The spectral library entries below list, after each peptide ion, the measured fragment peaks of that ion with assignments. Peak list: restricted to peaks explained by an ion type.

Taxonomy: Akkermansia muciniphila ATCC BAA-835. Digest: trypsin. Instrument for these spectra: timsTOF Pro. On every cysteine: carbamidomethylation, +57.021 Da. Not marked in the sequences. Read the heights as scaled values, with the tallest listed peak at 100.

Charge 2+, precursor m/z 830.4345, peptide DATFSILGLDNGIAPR
1659.871 = 49% = parent+
1025.563 = 31% = y10+
1008.551 = 5% = y10-NH3+
918.497 = 18% = b9+
912.490 = 100% = y9+
855.462 = 40% = y8+
805.404 = 17% = b8+
777.414 = 11% = a8+
742.379 = 48% = y7+
730.375 = 69% = b7-H2O+
635.304 = 27% = b6+
617.292 = 32% = b6-H2O+
610.334 = 13% = y6-NH3+
522.214 = 62% = b5+
513.320 = 9% = y5+
513.295 = 11% = y10++
435.184 = 5% = b4+
417.174 = 8% = b4-H2O+
371.231 = 10% = internal SILG
348.194 = 12% = internal FSI
343.211 = 15% = y3+
330.184 = 11% = internal FSI-H2O
288.120 = 16% = b3+
272.174 = 14% = y2+
270.111 = 13% = b3-H2O+
Match probability: 98%

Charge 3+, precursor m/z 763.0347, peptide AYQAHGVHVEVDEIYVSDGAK
2287.091 = 100% = parent+
2216.052 = 3% = y20+
2053.004 = 1% = y19+
1924.934 = 2% = y18+
1853.903 = 1% = y17+
1548.729 = 3% = b14+
1435.658 = 3% = b13+
864.409 = 3% = b8+
858.921 = 1% = y16++
852.445 = 1% = y8+
739.357 = 3% = y7+
654.312 = 2% = b12++ isotope
653.810 = 2% = b12++
596.297 = 1% = b11++
576.293 = 2% = y6+
546.760 = 2% = b10++
477.231 = 1% = y5+
363.165 = 2% = b3+
Match probability: 99%

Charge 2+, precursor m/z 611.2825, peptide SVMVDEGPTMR
1035.459 = 33% = y9+
904.416 = 47% = y8+
805.348 = 100% = y7+
718.309 = 10% = b7+
690.322 = 43% = y6+
561.282 = 21% = y5+
504.253 = 29% = y4+
417.213 = 6% = b4+
Match probability: 99%